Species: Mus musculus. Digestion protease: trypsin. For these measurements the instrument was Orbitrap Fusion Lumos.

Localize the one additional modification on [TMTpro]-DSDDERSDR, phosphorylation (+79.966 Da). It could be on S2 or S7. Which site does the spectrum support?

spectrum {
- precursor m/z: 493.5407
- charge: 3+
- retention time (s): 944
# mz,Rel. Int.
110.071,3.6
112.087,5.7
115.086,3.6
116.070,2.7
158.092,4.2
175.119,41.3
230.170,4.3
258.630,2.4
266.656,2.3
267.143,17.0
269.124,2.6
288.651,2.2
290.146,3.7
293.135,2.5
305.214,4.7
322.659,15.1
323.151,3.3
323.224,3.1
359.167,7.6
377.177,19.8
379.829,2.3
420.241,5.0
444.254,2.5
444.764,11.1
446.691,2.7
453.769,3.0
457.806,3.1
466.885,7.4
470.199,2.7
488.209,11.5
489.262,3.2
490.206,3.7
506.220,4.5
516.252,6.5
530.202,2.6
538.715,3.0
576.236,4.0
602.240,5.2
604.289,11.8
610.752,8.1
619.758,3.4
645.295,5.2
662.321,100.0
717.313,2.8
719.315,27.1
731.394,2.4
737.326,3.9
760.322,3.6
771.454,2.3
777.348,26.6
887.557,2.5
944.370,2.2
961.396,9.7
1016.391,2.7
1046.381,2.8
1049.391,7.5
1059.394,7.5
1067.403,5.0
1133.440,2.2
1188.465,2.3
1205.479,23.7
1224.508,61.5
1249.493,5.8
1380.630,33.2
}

A fit to y3 at 377.177, y5 at 662.321 and y6 at 777.348 is obtained with S2 and not with S7. Modification site S2, peptide [TMTpro]-DS[Phospho]DDERSDR.

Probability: 99%
Peak assignments:
m/z 112.087: imm R-NH3
m/z 158.092: y1-NH3
m/z 175.119: y1
m/z 258.630: y4-NH3^2+
m/z 267.143: y4^2+
m/z 290.146: y2
m/z 305.214: whole tag
m/z 322.659: y5-H2O^2+
m/z 323.151: y5-NH3^2+
m/z 359.167: y3-H2O
m/z 377.177: y3
m/z 420.241: b1
m/z 446.691: y7^2+
m/z 488.209: int(DERS)
m/z 489.262: b2-H3PO4
m/z 516.252: y4-NH3
m/z 604.289: b3-H3PO4
m/z 645.295: y5-NH3
m/z 662.321: y5
m/z 719.315: b4-H3PO4
m/z 760.322: y6-NH3
m/z 777.348: y6
m/z 961.396: y8-H3PO4